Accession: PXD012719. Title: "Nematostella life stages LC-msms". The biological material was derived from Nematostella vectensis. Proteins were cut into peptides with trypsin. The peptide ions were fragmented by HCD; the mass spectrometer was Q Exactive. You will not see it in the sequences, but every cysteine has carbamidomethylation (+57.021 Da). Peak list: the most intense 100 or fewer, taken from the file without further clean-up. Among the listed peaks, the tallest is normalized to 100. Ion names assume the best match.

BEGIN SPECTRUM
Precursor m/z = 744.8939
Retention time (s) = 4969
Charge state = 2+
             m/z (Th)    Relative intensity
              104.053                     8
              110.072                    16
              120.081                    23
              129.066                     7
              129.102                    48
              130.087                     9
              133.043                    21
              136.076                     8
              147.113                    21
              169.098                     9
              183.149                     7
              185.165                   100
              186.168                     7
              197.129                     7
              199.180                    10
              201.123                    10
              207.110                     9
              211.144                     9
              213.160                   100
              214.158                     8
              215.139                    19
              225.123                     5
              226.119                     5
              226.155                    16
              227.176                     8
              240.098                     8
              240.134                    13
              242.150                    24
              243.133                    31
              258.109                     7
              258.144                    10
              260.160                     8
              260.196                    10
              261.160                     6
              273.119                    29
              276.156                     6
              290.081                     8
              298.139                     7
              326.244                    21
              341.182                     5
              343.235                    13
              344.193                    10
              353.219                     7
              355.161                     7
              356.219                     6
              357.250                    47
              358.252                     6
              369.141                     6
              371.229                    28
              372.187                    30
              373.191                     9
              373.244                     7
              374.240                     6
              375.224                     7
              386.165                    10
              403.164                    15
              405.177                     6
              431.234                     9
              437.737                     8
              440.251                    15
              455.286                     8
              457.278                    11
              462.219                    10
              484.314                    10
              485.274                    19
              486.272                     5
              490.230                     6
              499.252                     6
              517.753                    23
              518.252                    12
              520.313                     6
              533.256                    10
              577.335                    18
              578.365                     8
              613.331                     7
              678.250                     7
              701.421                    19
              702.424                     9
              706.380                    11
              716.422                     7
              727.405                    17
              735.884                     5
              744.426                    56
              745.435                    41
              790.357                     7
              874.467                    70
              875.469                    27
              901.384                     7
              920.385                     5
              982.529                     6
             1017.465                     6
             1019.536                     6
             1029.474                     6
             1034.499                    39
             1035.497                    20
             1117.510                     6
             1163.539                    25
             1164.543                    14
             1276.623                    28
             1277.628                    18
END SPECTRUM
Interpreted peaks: a2 (185.17) | b2 (213.16) | y8 (874.47) | y1-18 (129.10) | y3 (357.25) | y9 (1034.50) | internal-LE (243.13) | y11 (1276.62) | y8 isotope (875.47) | y10 (1163.54) | y9^2+ (517.75) | b3 (326.24) | C(cam) immonium (133.04) | y1 (147.11) | y9 isotope (1035.50) | internal-LE-28 (215.14) | y5 (577.34) | y11 isotope (1277.63) | internal-LEC (403.16) | y10 isotope (1164.54) | y9^2+ isotope (518.25) | y6 (706.38) | y2 (260.20) | internal-IL-28 (199.18) | internal-PL (211.14) | y1-17 (130.09) | internal-PA (169.10) | y8^2+ (437.74) | b4 (455.29) | Y immonium (136.08) | internal-IL (227.18) | internal-AEG-18 (240.10) | internal-EC (290.08) | internal-PL-28 (183.15) | a2 isotope (186.17) | internal-AEG (258.11) | internal-PAE (298.14) | internal-PAEG (355.16) | y4 (520.31) | internal-ILE (356.22) | y9-17 (1017.47) | y3 isotope (358.25) | internal-LE-18 (225.12) | precursor-18^2+ (735.88)
Peptide call: VILECPAEGYPLK (near certain)
Elemental formula: C68H109N15O20S; Monoisotopic mass: 1487.7694 Da; Precursor mass error: +2.6 ppm; Backbone bonds with an ion: 10 of 12; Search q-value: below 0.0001; Source protein: Ig-like domain-containing protein (NEMVEDRAFT_v1g215547, A7SPS5); Protein positions: 623-635; Organism: Nematostella vectensis; Neutral mass: 1487.773 Da